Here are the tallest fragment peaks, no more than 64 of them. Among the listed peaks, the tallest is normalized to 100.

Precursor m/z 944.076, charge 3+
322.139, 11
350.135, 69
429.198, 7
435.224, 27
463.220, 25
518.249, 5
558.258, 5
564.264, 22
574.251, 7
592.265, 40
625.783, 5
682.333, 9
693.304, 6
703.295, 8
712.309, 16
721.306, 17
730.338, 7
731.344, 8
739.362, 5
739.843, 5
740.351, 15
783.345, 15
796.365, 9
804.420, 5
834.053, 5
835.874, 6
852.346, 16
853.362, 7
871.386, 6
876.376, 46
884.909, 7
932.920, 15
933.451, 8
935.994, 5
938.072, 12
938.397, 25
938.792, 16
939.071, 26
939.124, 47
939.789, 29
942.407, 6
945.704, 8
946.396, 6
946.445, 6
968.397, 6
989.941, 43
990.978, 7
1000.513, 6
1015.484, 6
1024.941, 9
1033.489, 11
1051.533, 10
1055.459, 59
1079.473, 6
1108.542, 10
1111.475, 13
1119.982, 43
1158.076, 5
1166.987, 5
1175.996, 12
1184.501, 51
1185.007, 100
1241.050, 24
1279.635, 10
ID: YGEIEEMNIC[Carbamidomethyl]DNLSEHLAGNC[Carbamidomethyl]YAK [probable]
PTMs: carbamidomethylation on C10 and carbamidomethylation on C21 | Elemental formula: C118H180N32O43S3 | Calculated monoisotopic mass: 2829.2044 Da | Intensity explained: 70% | Cleavages seen: 11 of 23 | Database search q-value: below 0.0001 | Measured neutral mass: 2829.206 Da | Order not shown by the fragments: Y1-E3, D11-E15, H16-L17, G19-K24
Ion assignments:
322.139, 11 a3
350.135, 69 b3
429.198, 7 internal GEIE
435.224, 27 a4
463.220, 25 b4
518.249, 5 none
558.258, 5 none
564.264, 22 a5
574.251, 7 b5-H2O
592.265, 40 b5
625.783, 5 none
682.333, 9 none
693.304, 6 none
703.295, 8 b6-H2O
712.309, 16 y6
721.306, 17 b6
730.338, 7 y13-NH3²⁺
731.344, 8 none
739.362, 5 none
739.843, 5 none
740.351, 15 none
783.345, 15 y7
796.365, 9 y14²⁺
804.420, 5 none
834.053, 5 none
835.874, 6 none
852.346, 16 b7
853.362, 7 none
871.386, 6 none
876.376, 46 y15²⁺
884.909, 7 none
932.920, 15 y16²⁺
933.451, 8 none
935.994, 5 none
938.072, 12 prec-H2O³⁺
938.397, 25 prec-NH3³⁺
938.792, 16 none
939.071, 26 none
939.124, 47 none
939.789, 29 none
942.407, 6 none
945.704, 8 none
946.396, 6 none
946.445, 6 none
968.397, 6 none
989.941, 43 y17²⁺
990.978, 7 none
1000.513, 6 none
1015.484, 6 none
1024.941, 9 none
1033.489, 11 y9
1051.533, 10 none
1055.459, 59 y18²⁺
1079.473, 6 b9
1108.542, 10 none
1111.475, 13 y19-NH3²⁺
1119.982, 43 y19²⁺
1158.076, 5 none
1166.987, 5 none
1175.996, 12 y20-NH3²⁺
1184.501, 51 y20²⁺
1185.007, 100 y20²⁺+i
1241.050, 24 y21²⁺
1279.635, 10 none

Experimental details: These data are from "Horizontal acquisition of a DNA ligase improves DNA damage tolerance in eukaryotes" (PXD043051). Species of origin: Adineta vaga. The sample: material: whole animal soluble protein extract. Proteolysis: trypsin. Data were collected on timsTOF Pro.